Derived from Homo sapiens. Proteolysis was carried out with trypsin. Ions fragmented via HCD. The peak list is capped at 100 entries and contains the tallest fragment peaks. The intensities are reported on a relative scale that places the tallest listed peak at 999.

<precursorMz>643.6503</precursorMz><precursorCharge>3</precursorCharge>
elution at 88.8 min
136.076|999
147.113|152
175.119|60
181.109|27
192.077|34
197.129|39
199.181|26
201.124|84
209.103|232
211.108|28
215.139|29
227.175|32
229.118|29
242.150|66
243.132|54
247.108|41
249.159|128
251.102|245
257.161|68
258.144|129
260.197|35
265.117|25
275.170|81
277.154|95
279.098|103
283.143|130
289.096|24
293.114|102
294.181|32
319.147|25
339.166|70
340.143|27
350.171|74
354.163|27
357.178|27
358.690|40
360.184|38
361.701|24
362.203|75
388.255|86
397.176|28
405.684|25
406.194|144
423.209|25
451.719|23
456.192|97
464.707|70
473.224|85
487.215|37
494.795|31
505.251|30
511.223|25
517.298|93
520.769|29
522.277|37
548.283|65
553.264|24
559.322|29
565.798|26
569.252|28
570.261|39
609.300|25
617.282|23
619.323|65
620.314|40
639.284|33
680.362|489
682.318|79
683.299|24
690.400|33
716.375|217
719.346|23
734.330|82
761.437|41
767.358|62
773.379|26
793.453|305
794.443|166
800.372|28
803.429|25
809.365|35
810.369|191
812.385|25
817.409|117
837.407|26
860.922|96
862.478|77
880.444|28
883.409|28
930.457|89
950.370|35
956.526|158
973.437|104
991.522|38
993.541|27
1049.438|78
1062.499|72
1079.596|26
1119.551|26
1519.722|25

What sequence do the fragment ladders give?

The 3+ precursor ion, m/z 643.6503, has neutral mass 1927.929 Da.

The y ions, taken from the C-terminus, build up from water plus a proton (19.018):
y1 147.113: +128.095 = K
y2 275.170: +128.057 = Q
y3 388.255: +113.085 = L/I
y4 517.298: +129.043 = E
y5 680.362: +163.064 = Y
y6 793.453: +113.091 = L/I
y7 956.526: +163.073 = Y
End of the y ladder to MH+: 972.41 = an unassigned stretch

Series: b; read from: N-terminus; start: a proton (1.007):
b ion 423.209: +422.202 = an unassigned stretch
b ion 522.277: +99.068 = V
b ion 682.318: +160.041 = C(+57.02)
b ion 810.369: +128.051 = Q
b ion 973.437: +163.068 = Y

That gives [422.202 Da]VC(cam)QYYLYELQK; these steps do not settle the rest. Mass does not tell L from I, so L stands for either.

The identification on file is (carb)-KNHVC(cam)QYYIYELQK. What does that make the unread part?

422.202: (carb)-KNH, 422.203 by calculation
Calculated mass 1927.925 Da; observed 1927.929 Da.

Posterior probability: 0.99
Ions assigned: 136.076 = immonium Y; 680.362 = y5; 793.453 = y6; 810.369 = b6; 956.526 = y7; 147.113 = y1; 406.194 = internal-IYE; 258.144 = y2-NH3; 249.159 = internal-YI-CO; 973.437 = b7; 293.114 = internal-YE; 277.154 = internal-YI; 517.298 = y4; 388.255 = y3; 275.170 = y2; 682.318 = b5; 257.161 = y2-H2O; 242.150 = internal-LQ; 243.132 = internal-EL; 487.215 = b7++; 522.277 = b4; 505.251 = b4-NH3; 215.139 = internal-EL-CO; 397.176 = b6-NH3++; 883.409 = b13-NH3++; 1119.551 = y8; 265.117 = internal-YE-CO; 405.684 = b6++; 423.209 = b3; 289.096 = internal-C(cam)Q